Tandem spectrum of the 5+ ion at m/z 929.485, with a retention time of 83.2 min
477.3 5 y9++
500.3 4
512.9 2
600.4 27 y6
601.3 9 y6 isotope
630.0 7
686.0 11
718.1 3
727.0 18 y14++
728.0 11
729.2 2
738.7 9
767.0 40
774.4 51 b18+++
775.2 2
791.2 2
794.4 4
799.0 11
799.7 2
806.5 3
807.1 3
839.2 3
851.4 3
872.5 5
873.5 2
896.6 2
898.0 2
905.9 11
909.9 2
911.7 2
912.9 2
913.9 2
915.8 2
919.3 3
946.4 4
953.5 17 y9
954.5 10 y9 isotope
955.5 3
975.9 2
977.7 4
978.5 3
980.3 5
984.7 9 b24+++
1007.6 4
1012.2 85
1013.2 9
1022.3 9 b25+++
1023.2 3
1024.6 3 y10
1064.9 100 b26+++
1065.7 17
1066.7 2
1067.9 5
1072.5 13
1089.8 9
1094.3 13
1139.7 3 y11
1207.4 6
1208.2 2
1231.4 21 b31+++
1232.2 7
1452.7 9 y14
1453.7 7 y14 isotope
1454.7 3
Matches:
- (tmt)-VHEPPREDAAPTK(tmt)PAPPAPPPPQNLQPESDAPQQPGSSPR, probability 0.90
Modifications: a TMT 6/10/11-plex tag on the N-terminus and a TMT 6/10/11-plex tag on K13 | Molecular formula: C198[13C]8H322N56[15N]2O64 | Monoisotopic mass: 4642.3934 Da | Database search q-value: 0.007 | Species: Homo sapiens | Observed mass: 4642.389 Da | Order not fixed by the main ion series: V1-A18, P19-N24, P27-S29, P32-Q34, P35-R40

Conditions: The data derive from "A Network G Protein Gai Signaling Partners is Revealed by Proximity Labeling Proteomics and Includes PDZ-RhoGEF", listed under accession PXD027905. Sample species: Homo sapiens. The proteins were cleaved with trypsin. Which instrument and fragmentation? Orbitrap Fusion and CID. MS2 resolution: low (0.5 m/z tolerance).